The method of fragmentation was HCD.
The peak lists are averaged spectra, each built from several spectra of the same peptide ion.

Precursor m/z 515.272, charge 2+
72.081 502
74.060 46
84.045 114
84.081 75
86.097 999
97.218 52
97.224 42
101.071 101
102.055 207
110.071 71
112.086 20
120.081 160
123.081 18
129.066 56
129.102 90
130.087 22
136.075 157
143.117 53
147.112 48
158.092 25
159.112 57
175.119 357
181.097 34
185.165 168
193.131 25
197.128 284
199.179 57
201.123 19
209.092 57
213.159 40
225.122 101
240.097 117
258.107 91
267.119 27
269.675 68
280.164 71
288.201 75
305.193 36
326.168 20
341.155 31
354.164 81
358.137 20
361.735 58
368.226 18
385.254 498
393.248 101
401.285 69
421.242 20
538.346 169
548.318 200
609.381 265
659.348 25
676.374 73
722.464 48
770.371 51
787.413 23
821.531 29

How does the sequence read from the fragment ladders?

The neutral mass of the precursor (m/z 515.272, 2+) is 1028.529 Da.

The y ladder begins at 19.018 (water plus a proton) and is read from the C-terminus:
y1 175.119: +156.101 = R
y2 288.201: +113.082 = L/I
y3 385.254: +97.053 = P
y4 548.318: +163.064 = Y
y5 676.374: +128.056 = Q
From: last y ion; to: whole peptide (MH+); difference: 353.16 = unidentified residues

b series (read from the N-terminus; start 1.007, a proton):
b(n) 225.122: +224.115 = unidentified residues
b(n) 354.164: +129.042 = E

Partial sequence: <gap 224.115>EQYPLR. L is written for L/I.

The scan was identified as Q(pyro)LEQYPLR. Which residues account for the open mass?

224.115 Da is Q(pyro)L, whose residues add up to 224.116.
Whole peptide: calculated 1028.529 Da, measured 1028.529.

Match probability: 99%
Assignments: 84.045 is a1, 86.097 is imm(L/I), 101.071 is imm(Q), 102.055 is imm(E), 112.086 is imm(R-NH3), 136.075 is imm(Y), 158.092 is y1-NH3, 175.119 is y1, 197.128 is a2, 225.122 is b2, 240.097 is int. EQ-H2O, 258.107 is int. EQ, 288.201 is y2, 326.168 is a3, 354.164 is b3, 368.226 is y3-NH3, 385.254 is y3, 548.318 is y4, 659.348 is y5-NH3, 676.374 is y5, 787.413 is y6-H2O